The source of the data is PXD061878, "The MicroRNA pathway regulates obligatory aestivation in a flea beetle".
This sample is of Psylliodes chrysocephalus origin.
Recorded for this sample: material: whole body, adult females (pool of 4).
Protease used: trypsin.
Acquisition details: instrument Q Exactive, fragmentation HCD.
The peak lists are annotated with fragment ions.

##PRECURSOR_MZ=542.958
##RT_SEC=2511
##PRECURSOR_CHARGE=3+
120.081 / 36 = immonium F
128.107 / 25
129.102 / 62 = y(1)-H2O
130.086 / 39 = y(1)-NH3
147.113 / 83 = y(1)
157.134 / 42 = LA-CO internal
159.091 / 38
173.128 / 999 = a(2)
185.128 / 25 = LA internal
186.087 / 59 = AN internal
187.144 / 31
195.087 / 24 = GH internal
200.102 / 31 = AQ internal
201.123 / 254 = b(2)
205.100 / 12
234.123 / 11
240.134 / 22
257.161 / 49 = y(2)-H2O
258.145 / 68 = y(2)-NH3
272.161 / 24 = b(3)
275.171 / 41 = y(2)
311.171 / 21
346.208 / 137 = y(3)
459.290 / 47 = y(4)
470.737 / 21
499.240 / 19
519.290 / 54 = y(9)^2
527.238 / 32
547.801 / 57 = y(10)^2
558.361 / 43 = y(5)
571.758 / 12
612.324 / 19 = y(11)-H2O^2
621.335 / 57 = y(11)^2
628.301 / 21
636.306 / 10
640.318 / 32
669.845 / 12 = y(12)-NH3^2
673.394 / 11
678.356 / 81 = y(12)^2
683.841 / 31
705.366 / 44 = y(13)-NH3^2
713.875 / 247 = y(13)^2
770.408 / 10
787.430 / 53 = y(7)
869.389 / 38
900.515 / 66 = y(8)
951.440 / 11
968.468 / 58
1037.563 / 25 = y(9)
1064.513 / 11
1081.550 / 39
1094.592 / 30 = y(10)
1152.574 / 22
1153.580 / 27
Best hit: SLANFGHLNDVIAQK [0.99]
Mods: none | Molecular formula: C72H115N21O22 | Monoisotopic mass: 1625.8526 Da | Matched intensity: 83% | Protein's organism: Psylliodes chrysocephalus | Neutral mass: 1625.852 Da | Residues the ladder does not order: S1-L2, N9-D10